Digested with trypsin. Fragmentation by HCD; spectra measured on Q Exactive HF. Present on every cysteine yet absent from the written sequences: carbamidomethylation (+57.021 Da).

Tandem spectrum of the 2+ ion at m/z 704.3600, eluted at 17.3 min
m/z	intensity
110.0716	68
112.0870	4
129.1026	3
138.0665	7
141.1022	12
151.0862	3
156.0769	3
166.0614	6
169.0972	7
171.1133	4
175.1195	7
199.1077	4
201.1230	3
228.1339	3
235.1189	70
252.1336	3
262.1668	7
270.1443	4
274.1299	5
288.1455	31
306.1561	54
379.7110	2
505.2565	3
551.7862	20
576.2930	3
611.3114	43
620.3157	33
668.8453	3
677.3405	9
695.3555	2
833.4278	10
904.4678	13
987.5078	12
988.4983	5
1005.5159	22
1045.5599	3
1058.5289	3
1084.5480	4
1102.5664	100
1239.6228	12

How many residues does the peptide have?
Length: 14 residues.

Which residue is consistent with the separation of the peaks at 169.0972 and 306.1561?
Delta = 137.0589; match: histidine (H) (residue mass 137.0589).

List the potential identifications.
APHPTAGVTAIGCR, probability 99%

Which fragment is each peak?
1102.5664 -> y(11); 235.1189 -> internal PH; 110.0716 -> imm. H; 306.1561 -> b(3); 611.3114 -> y(12)-H2O²⁺; 620.3157 -> y(12)²⁺; 288.1455 -> b(3)-H2O; 1005.5159 -> y(10); 551.7862 -> y(11)²⁺; 904.4678 -> y(9); 141.1022 -> a(2); 987.5078 -> y(10)-H2O; 1239.6228 -> y(12); 833.4278 -> y(8); 677.3405 -> y(6); 175.1195 -> y(1); 169.0972 -> b(2); 988.4983 -> y(10)-NH3; 112.0870 -> imm. R-NH3; 1084.5480 -> y(11)-H2O; 171.1133 -> internal IG; 199.1077 -> internal PT; 270.1443 -> internal PTA; 505.2565 -> y(4); 668.8453 -> y(13)²⁺; 228.1339 -> internal AGV; 252.1336 -> internal PTA-H2O; 201.1230 -> internal VT; 576.2930 -> y(5); 151.0862 -> b(2)-H2O; 695.3555 -> precursor-H2O²⁺

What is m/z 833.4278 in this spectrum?
m/z 833.4278 is y(8): the last 8 residues (GVTAIGCR), charge 1+.

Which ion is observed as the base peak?
The peak at m/z 1102.5664 comes from y(11), that is, the last 11 residues (PTAGVTAIGCR), charge 1+.